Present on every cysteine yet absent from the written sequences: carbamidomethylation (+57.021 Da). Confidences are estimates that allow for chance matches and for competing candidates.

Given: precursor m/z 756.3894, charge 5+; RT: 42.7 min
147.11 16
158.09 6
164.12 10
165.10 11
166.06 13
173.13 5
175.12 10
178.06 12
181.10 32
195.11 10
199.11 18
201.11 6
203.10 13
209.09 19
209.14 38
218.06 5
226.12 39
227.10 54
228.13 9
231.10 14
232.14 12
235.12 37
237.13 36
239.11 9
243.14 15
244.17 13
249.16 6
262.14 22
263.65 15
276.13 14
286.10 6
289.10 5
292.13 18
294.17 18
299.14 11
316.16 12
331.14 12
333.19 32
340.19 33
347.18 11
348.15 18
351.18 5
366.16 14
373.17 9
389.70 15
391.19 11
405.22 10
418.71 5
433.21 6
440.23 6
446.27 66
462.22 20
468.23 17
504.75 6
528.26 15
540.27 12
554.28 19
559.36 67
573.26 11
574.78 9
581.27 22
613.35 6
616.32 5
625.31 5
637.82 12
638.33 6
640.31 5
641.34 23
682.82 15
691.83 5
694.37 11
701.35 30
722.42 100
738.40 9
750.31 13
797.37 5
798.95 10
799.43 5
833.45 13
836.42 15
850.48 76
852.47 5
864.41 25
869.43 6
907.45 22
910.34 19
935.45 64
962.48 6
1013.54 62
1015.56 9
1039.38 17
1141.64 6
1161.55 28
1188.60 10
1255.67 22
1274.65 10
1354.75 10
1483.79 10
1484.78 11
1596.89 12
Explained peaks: y1 175.12, y2 232.14, y3 333.19, y4 446.27, y5 559.36, y6 722.42, y7 850.48, y8 1013.54, y9 1141.64, y10 1255.67, y11 1354.75, y12 1483.79, y13++ 798.95, b3 366.16, b7 869.43, y1-NH3 158.09, y3-NH3 316.16, y7-NH3 833.45, b3-H2O 348.15, a2 201.11, internal-LCG 331.14, internal-QYI 405.22, internal-HVQY 528.26, internal-PHVQY 625.31, internal-PHVQYI 738.40
Likeliest peptide: MPHVQYIHTEASESLCGLKLEVNKYQYLLTGR
How sure: 99%
Modifications: only the fixed ones | Formula: C168H265N45O50S2 | Theoretical neutral mass: 3776.9018 Da | Explained intensity: 35% | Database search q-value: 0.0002 | Protein's organism: Homo sapiens | Measured neutral mass: 3776.911 Da | Residues the ladder does not order: M1-H3, V4-I7, H8-K19
Probable co-eluting peptide: RHPYFYAPELLYYANKYNGVFQECCQAEDK/5 at m/z 755.55, with y1 147.11, y2 262.14, b2 294.17, y4 462.22, b4 554.28, b5 701.35, y6 750.31, b6 864.41, y7 910.34, b7 935.45, y8 1039.38, b9 1161.55

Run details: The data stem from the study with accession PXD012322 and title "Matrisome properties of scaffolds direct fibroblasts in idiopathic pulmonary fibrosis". The sample was taken from Homo sapiens. Sample conditions: clinical group: healthy. The peptides come from proteins digested with trypsin. MS instrument: Q Exactive | fragmentation: HCD.